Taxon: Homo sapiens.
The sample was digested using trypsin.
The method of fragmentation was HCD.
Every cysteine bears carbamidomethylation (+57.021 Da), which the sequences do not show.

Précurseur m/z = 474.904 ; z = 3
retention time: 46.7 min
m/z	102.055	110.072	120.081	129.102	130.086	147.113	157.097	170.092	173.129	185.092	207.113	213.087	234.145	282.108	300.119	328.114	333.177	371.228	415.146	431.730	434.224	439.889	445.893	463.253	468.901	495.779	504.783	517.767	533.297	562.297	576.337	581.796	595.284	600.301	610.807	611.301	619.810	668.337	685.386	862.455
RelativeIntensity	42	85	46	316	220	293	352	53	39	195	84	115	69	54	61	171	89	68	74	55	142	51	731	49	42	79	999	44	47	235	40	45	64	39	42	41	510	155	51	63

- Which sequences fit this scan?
  SPDDPARHITGEK
Reliability: confident

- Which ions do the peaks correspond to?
  102.055 immonium E, 110.072 immonium H, 129.102 y1-H2O, 130.086 y1-NH3, 147.113 y1, 157.097 a2, 185.092 b2, 213.087 internal-PD, 282.108 b3-H2O, 300.119 b3, 328.114 internal-PDD, 333.177 y3, 415.146 b4, 434.224 y4, 445.893 y12(3+), 468.901 parent-H2O(3+), 495.779 y9-H2O(2+), 504.783 y9(2+), 562.297 y10(2+), 610.807 y11-H2O(2+), 611.301 y11-NH3(2+), 619.810 y11(2+), 668.337 y12(2+)